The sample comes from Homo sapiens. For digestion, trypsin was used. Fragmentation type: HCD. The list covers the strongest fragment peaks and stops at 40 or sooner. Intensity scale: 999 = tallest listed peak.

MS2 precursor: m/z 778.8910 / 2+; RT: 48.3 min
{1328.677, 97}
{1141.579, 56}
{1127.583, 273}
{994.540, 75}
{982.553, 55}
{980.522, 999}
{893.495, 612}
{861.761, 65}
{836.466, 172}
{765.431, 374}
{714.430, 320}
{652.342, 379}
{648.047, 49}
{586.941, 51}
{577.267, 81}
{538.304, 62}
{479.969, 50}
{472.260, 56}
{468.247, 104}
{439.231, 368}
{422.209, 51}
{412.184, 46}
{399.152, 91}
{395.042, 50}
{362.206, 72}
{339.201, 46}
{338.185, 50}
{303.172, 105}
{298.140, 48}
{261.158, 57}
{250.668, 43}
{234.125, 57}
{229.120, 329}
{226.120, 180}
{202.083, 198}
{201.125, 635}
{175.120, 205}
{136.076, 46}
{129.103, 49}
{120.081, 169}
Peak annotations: 175.120 [y1], 338.185 [y2], 439.231 [y3], 538.304 [y4], 652.342 [y5], 765.431 [y6], 836.466 [y7], 893.495 [y8], 980.522 [y9], 1127.583 [y10], 1328.677 [y12], 229.120 [b2], 577.267 [b5], 422.209 [y3-NH3], 298.140 [b3-H2O], 412.184 [b4-H2O], 201.125 [a2], 202.083 [int. SN], 120.081 [imm(F)], 136.076 [imm(Y)]
Suggested sequence: DLSNFSGAINVTYR, high, 99%
PTMs: none
Formula: C68H105N19O23
Precursor error: +2.8 ppm
Explained intensity: 76%
Observed mass: 1555.767 Da
Stretches of unproven order: D1-L2, S3-N4